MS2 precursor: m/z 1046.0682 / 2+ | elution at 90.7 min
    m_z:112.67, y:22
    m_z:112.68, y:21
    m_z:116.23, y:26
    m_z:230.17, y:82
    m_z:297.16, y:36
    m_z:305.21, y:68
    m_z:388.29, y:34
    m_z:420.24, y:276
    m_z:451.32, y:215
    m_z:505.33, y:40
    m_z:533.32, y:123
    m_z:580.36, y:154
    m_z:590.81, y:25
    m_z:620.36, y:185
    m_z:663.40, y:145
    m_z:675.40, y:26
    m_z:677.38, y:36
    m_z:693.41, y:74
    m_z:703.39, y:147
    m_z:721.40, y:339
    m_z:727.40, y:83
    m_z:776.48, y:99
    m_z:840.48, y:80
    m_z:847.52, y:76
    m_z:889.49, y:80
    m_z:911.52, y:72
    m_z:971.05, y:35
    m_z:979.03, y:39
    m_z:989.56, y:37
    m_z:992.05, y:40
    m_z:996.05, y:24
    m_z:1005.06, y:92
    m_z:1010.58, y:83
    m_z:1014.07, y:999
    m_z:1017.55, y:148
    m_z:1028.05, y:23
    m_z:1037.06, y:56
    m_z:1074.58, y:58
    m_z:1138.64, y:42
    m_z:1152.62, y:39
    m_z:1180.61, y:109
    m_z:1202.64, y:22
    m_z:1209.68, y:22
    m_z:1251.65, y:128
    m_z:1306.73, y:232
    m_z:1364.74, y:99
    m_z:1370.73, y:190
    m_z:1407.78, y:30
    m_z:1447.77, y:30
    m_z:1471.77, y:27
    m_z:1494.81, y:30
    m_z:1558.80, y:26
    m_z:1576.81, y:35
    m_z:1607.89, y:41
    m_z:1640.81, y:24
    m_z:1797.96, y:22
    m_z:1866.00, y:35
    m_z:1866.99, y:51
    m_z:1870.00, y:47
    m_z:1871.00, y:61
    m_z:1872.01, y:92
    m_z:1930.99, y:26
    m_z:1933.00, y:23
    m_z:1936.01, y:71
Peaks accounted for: 451.32 (y1 +K[+304.2071]), 580.36 (y2 +E), 727.40 (y3 +M[+15.9949]), 840.48 (y4 +L), 911.52 (y5 +A), 1074.58 (y6 +Y), 1202.64 (y7 +Q), 1370.73 (y9 +PA), 1471.77 (y10 +T), 1558.80 (y11 +S), 420.24 (b1 +[+304.2071]-D), 533.32 (b2 +L), 620.36 (b3 +S), 721.40 (b4 +T), 889.49 (b6 +PA), 1017.55 (b7 +Q), 1180.61 (b8 +Y), 1251.65 (b9 +A), 1364.74 (b10 +L), 1640.81 (b12 +M[+15.9949]E), 663.40 (y3-CH4SO), 776.48 (y4-CH4SO), 847.52 (y5-CH4SO), 1010.58 (y6-CH4SO), 1138.64 (y7-CH4SO), 1209.68 (y8-CH4SO), 1306.73 (y9-CH4SO), 1407.78 (y10-CH4SO), 1494.81 (y11-CH4SO), 1607.89 (y12-CH4SO), 703.39 (b4-H2O), 1447.77 (b11-CH4SO), 1576.81 (b12-CH4SO), 505.33 (a2), 693.41 (a4), 989.56 (a7), 1152.62 (a8), 1014.07 (p-CH4SO 2+), 1037.06 (p-H2O 2+), 297.16 (internal-PAQ), 305.21 (whole tag)
Interpretation: [+304.2071]-DLSTPAQYALM[+15.9949]EK[+304.2071]
Probability correct: 0.99
Calculated monoisotopic mass: 2090.1215 Da; Error: +0.2 ppm; Matched intensity: 83%; Bond coverage: 11 of 12; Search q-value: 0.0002; Protein match: Ras-related protein Rab-34 (RAB34, Q9BZG1); Organism: Homo sapiens

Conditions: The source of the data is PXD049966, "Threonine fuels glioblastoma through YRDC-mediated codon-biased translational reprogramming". The sample is from Homo sapiens. Conditions of this sample: strain: GSC456; material: glioblastoma stem cells; health: glioblastoma; fraction: 04. The protein sample was treated with trypsin for digestion. Fragmentation by HCD; spectra measured on Orbitrap Fusion Lumos.